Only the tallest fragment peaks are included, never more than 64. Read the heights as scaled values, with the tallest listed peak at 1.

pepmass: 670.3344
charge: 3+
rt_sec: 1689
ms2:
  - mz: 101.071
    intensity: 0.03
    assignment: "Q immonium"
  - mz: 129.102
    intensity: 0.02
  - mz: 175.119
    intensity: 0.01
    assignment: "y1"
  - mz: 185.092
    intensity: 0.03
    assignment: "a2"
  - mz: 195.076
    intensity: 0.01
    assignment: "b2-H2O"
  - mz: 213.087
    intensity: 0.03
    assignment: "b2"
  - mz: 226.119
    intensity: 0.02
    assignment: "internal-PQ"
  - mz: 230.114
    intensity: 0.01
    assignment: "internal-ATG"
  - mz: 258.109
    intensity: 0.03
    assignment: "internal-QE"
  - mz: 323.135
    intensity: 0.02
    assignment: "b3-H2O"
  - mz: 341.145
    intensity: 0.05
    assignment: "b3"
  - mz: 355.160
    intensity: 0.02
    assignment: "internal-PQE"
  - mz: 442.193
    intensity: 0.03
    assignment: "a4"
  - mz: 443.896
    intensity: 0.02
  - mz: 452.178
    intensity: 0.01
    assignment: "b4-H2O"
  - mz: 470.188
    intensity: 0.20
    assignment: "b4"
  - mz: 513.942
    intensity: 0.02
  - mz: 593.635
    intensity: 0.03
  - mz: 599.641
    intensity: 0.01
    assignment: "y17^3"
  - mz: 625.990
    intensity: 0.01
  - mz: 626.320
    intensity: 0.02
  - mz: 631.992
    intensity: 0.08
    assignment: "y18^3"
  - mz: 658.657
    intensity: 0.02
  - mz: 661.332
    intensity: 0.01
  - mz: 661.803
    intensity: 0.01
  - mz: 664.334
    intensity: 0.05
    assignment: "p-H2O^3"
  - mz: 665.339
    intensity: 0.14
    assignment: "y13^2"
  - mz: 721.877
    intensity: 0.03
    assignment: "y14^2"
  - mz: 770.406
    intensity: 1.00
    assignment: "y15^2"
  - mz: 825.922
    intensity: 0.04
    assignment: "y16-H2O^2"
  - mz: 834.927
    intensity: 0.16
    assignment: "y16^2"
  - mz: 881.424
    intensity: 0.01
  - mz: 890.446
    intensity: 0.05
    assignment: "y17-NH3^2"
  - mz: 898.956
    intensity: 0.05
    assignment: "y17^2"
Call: DPQEPLPAC[Carbamidomethyl]GVTSPATGRR
Match probability: 90%
Alternative assignments: none found
Modified residues: carbamidomethylation on C9
Theoretical neutral mass: 2007.9796 Da
Error: +0.9 ppm
Neutral mass: 2007.981 Da
Residues the ladder does not order: P7-R18

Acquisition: Fragmented by HCD. No biological sample was used; the peptides were synthesised.